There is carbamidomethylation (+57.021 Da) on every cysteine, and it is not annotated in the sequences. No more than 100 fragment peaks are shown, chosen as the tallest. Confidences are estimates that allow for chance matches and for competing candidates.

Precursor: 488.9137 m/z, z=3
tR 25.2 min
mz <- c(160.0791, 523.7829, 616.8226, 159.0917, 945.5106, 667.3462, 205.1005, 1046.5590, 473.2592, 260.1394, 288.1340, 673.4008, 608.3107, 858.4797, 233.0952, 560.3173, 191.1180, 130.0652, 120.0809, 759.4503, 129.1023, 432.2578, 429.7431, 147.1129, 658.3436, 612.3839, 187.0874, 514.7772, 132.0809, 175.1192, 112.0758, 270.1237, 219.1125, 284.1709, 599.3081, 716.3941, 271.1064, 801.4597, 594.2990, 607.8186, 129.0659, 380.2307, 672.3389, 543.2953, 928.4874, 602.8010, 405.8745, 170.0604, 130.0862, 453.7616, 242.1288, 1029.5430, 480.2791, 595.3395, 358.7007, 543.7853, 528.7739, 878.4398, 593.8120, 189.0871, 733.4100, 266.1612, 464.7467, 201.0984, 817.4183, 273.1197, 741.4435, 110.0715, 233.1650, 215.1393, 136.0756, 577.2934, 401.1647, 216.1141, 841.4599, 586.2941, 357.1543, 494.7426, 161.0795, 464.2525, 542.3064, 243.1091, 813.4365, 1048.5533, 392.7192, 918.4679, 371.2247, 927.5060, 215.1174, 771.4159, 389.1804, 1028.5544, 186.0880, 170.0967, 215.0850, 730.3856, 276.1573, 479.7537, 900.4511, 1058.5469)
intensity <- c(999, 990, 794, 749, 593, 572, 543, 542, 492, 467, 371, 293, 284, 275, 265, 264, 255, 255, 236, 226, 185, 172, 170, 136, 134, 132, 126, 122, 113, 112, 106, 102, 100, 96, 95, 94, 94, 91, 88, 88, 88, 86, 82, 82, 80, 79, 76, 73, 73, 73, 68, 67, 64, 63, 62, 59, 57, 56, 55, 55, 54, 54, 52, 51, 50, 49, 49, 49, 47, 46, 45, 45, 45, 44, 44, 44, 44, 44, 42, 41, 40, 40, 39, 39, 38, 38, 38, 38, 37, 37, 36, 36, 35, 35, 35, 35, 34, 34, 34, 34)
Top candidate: MTWTSGQLQREK
Confidence: 99%
PTMs: none
Elemental formula: C62H101N19O20S
Assignments: 129.10 [y1-H2O], 130.09 [y1-NH3], 147.11 [y1], 159.09 [Imm-W], 186.09 [int(GQ)], 189.09 [int(TS)], 205.10 [a2], 215.09 [b2-H2O], 233.10 [b2], 260.14 [int(TW-CO)], 270.12 [int(TW-H2O)], 273.12 [int(SGQ)], 276.16 [y2], 288.13 [int(TW)], 389.18 [int(TWT)], 392.72 [y6-NH3^2+], 401.16 [b3-H2O], 429.74 [y7^2+], 432.26 [y3], 464.25 [y8-H2O^2+], 464.75 [y8-NH3^2+], 473.26 [y8^2+], 514.78 [y9-H2O^2+], 523.78 [y9^2+], 542.31 [y4-H2O], 560.32 [y4], 607.82 [y10-H2O^2+], 608.31 [y10-NH3^2+], 616.82 [y10^2+], 658.34 [y11-H2O^2+], 667.35 [y11^2+], 673.40 [y5], 801.46 [y6], 841.46 [y7-NH3], 858.48 [y7], 927.51 [y8-H2O], 928.49 [y8-NH3], 945.51 [y8], 1028.55 [y9-H2O], 1046.56 [y9]

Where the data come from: The sample: run type: standard. Fragmented by HCD. Sample: chemically synthesised peptides.